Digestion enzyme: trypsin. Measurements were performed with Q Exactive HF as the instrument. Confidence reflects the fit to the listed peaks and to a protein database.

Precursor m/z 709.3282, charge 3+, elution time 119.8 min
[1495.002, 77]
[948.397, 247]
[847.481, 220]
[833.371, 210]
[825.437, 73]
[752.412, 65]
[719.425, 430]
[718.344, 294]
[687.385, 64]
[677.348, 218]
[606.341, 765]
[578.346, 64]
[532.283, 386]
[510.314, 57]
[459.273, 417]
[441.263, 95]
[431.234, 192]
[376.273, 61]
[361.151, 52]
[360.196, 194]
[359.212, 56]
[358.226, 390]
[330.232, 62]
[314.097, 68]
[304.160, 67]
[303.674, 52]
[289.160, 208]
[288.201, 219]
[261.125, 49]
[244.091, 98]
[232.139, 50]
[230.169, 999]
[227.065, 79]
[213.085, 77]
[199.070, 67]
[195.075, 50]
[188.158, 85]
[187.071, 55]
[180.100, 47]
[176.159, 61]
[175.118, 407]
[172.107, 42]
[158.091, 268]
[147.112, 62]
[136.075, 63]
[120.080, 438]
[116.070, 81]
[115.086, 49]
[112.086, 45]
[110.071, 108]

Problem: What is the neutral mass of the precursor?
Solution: 2124.963 Da, the result of (m/z minus 1.00728) times 3.

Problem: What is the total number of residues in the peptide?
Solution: Length: 18 residues.

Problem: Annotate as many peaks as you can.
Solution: {"y1": 175.118, "y2": 232.139, "y3": 289.160, "y4": 360.196, "y5": 431.234, "y6": 532.283, "y8": 718.344, "y9": 833.371, "y10": 948.397, "b1": 358.226, "b2": 459.273, "b3": 606.341, "b4": 719.425, "b5": 847.481, "y1-NH3": 158.091, "b2-H2O": 441.263, "a1": 330.232, "a3": 578.346, "internal GE": 187.071, "internal QD": 244.091, "R-NH3 immonium": 112.086, "F immonium": 120.080, "whole tag": 230.169}

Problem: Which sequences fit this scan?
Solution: (+229.16)-QTFLQDSEDDGETAAGGR [99%]

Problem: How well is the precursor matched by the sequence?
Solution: With a calculated m/z of 709.3327, the error comes to -6.3 ppm.

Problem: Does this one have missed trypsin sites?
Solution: No.

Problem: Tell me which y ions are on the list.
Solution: y1, y2, y3, y4, y5, y6, y8, y9 and y10.